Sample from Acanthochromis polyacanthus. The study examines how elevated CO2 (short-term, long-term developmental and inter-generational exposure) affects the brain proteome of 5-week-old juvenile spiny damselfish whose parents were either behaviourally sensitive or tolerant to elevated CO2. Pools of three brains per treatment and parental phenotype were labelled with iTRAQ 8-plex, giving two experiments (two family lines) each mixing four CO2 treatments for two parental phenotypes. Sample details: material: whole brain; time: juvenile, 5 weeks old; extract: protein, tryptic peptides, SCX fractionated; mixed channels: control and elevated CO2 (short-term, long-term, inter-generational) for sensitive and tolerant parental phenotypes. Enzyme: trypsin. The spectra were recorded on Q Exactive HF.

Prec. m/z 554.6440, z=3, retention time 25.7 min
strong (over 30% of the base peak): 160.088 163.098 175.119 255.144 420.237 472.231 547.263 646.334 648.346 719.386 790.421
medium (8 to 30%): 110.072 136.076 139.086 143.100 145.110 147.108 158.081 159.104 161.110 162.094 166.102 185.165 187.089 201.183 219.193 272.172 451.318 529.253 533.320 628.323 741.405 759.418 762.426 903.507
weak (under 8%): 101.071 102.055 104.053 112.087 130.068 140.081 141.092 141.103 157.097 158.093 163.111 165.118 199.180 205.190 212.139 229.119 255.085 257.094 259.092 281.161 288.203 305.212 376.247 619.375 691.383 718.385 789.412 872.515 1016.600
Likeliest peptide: [+304.2054]-DIDAAILVGSMPR (moderate) / [+304.2054]-DLDAAILVGSMPR (very low)
The I/L forms fit the peaks equally well.
Observed mass: 1660.910 Da
Ion assignments (best match):
175.119: y1 +R
272.172: y2 +P
547.263: y5 +GSM
646.334: y6 +V
759.418: y7 +L
872.515: y8 +I
420.237: b1 +[+304.2054]-D
533.320: b2 +I
648.346: b3 +D
719.386: b4 +A
790.421: b5 +A
903.507: b6 +I
1016.600: b7 +L
158.093: y1-NH3
255.144: y2-NH3
472.231: y4-H2O
529.253: y5-H2O
628.323: y6-H2O
741.405: y7-H2O
762.426: a5
157.097: internal VG
229.119: internal ID
104.053: immonium M
112.087: immonium R-NH3
305.212: intact tag